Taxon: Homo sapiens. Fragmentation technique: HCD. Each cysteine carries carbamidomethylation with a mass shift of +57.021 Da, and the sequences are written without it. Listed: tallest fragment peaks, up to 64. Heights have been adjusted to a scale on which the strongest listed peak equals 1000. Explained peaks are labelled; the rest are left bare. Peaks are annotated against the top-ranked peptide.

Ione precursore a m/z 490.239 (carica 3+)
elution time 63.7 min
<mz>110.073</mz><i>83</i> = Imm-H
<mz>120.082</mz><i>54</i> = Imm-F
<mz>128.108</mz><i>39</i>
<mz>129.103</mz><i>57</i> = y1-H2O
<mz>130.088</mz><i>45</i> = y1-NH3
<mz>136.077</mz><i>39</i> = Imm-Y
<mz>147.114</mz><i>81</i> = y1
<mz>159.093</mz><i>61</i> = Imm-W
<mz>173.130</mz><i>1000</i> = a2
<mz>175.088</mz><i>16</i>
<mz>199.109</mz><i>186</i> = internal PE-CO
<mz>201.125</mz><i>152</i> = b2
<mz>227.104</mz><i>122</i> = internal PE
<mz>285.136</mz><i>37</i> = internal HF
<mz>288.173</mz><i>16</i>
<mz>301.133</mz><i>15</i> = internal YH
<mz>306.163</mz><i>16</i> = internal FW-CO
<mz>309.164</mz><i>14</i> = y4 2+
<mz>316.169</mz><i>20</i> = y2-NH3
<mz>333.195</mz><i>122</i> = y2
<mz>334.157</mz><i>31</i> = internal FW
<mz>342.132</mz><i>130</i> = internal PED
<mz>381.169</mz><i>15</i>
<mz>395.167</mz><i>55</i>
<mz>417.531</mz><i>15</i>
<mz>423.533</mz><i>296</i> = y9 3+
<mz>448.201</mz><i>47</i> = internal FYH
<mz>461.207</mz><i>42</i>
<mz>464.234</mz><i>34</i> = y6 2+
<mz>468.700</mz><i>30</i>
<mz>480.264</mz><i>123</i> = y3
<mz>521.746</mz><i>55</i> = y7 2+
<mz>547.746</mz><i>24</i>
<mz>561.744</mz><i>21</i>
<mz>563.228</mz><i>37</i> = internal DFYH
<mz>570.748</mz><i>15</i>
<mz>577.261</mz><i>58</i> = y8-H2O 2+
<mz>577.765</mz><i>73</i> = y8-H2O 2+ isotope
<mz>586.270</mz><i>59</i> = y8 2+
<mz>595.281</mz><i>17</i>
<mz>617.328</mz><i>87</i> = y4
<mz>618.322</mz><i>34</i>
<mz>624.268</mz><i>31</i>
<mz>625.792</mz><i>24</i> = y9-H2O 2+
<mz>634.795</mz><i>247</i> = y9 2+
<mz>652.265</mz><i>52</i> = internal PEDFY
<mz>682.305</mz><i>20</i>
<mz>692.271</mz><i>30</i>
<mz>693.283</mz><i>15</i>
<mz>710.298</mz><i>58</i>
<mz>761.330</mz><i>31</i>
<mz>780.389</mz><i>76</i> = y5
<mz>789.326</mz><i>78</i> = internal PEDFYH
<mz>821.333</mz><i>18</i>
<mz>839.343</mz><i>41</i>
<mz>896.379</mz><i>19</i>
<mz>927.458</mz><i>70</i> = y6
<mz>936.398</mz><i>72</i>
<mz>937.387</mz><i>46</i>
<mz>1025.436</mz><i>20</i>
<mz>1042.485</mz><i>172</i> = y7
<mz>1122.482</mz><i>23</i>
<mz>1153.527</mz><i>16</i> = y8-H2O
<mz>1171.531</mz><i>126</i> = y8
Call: SLPEDFYHFWK [high]
Modifications: none
Molecular formula: C73H93N15O18
Matched intensity: 84%
Bonds covered: 9 of 10
Neutral mass: 1467.695 Da
Stretches of unproven order: S1-L2